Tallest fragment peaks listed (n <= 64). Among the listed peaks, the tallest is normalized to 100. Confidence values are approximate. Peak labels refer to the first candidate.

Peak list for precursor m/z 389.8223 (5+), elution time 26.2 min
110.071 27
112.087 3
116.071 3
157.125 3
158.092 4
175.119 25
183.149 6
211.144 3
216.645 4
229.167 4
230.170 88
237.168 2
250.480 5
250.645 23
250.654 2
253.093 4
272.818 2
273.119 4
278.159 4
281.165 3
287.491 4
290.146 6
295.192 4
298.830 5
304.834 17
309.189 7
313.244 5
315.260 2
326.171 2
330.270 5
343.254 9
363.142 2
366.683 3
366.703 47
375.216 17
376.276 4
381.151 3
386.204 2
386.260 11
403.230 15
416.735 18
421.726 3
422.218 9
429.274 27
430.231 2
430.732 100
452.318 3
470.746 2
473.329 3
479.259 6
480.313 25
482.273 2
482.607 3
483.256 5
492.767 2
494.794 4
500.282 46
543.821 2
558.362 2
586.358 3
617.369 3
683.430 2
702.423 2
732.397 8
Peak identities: 175.119 = y1 +R, 290.146 = y2 +D, 403.230 = y3 +L, 500.282 = y4 +P, 250.645 = y4^2, 429.274 = y5^2 +K[+229.1629], 494.794 = y6^2 +M, 343.254 = b1 +[+229.1629]-I, 480.313 = b2 +H, 617.369 = b3 +H, 309.189 = b3^2, 732.397 = b4 +D, 366.703 = b4^2, 430.732 = b5^2 +Q, 287.491 = b5^3, 479.259 = b6^2 +P, 482.607 = b8^3 +MK[+229.1629], 158.092 = y1-NH3, 273.119 = y2-NH3, 386.204 = y3-NH3, 482.273 = y4-H2O, 483.256 = y4-NH3, 421.726 = b5-H2O^2, 422.218 = b5-NH3^2, 470.746 = b6-NH3^2, 315.260 = a1, 452.318 = a2, 183.149 = internal-PL-CO, 211.144 = internal-PL, 253.093 = internal-HD, 326.171 = internal-PLD, 381.151 = internal-HDQ, 586.358 = internal-PMK[+229.1629], 683.430 = internal-K[+229.1629]PLD, 110.071 = imm(H), 112.087 = imm(R-NH3), 230.170 = intact tag
Putative peptide: [+229.1629]-IHHDQPMK[+229.1629]PLDR [99%]
PTMs: a TMT 6/10/11-plex tag on the N-terminus and a TMT 6/10/11-plex tag on K8
Calculated monoisotopic mass: 1944.0769 Da
Mass error: -0.9 ppm
Backbone bonds with an ion: 11 of 11
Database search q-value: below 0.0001

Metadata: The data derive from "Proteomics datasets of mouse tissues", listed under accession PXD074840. Sample from Mus musculus. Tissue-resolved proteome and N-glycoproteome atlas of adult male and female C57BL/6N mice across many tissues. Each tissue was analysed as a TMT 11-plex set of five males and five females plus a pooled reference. Proteins were subjected to digestion with trypsin. Tandem mass spectra were obtained on Orbitrap Exploris 240 by means of HCD fragmentation.